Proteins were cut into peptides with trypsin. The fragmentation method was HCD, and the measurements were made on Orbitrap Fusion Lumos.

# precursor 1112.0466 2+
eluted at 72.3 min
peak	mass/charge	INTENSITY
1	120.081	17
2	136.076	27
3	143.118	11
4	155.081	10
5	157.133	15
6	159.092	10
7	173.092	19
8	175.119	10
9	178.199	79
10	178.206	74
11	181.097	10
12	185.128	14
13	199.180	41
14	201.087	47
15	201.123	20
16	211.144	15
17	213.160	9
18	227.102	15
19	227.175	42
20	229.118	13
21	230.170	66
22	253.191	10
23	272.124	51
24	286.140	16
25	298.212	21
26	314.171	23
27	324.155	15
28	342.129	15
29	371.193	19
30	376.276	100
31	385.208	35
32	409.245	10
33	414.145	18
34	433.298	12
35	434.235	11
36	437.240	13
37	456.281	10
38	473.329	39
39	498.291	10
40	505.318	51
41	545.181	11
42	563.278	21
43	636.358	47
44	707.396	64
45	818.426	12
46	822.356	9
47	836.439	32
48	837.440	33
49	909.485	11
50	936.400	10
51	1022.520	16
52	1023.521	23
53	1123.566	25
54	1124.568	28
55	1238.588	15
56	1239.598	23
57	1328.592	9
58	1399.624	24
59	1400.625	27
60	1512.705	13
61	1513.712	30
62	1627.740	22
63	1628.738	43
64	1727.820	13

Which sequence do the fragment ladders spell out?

Precursor m/z 1112.0466, charge 2+, neutral mass 2222.079 Da.

y series read C-terminus first; origin at water plus a proton (19.018):
y1 376.276: +357.258 = K(+229.16)
y2 505.318: +129.042 = E
y3 636.358: +131.040 = M
y4 707.396: +71.038 = A
y5 836.439: +129.043 = E
y6 1022.520: +186.081 = W
y7 1123.566: +101.046 = T
y8 1238.588: +115.022 = D
Taking the last y ion from MH+ leaves 984.50 = an unresolved gap

Series: b; read from: N-terminus; start: a proton (1.007):
b2 227.175: +226.168 = a mass that would fit L/I + L/I
b3 298.212: +71.037 = A
b5 498.291: +200.079 = a gap (could be A + E, in either order)

Between the cleavages of b 498.291 and y 1238.588, by the precursor mass: 487.21 = an unresolved gap

So far the sequence reads [gap 226.168]A[gap 200.079][gap 487.21]DTWEAMEK(+229.16), with masses in place of the unread parts.

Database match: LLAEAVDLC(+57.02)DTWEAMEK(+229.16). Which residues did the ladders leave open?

226.168 = LL (calculated 226.168)
200.079 = EA (calculated 200.080)
487.21 = VDLC(+57.02) (calculated 487.210)
Peptide mass: 2222.080 Da (calculated).

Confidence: 99%
Peak annotations: 376.276 [y(1)], 505.318 [y(2)], 636.358 [y(3)], 707.396 [y(4)], 836.439 [y(5)], 1022.520 [y(6)], 1123.566 [y(7)], 1238.588 [y(8)], 227.175 [b(2)], 298.212 [b(3)], 498.291 [b(5)], 818.426 [y(5)-18], 409.245 [b(4)-18], 199.180 [a(2)], 272.124 [int AEA], 286.140 [int AVD], 314.171 [int LAE], 371.193 [int AEAV], 385.208 [int LAEA], 159.092 [W immonium], 230.170 [intact tag], 837.440 [y(5)+i], 1124.568 [y(7)+i], 1239.598 [y(8)+i]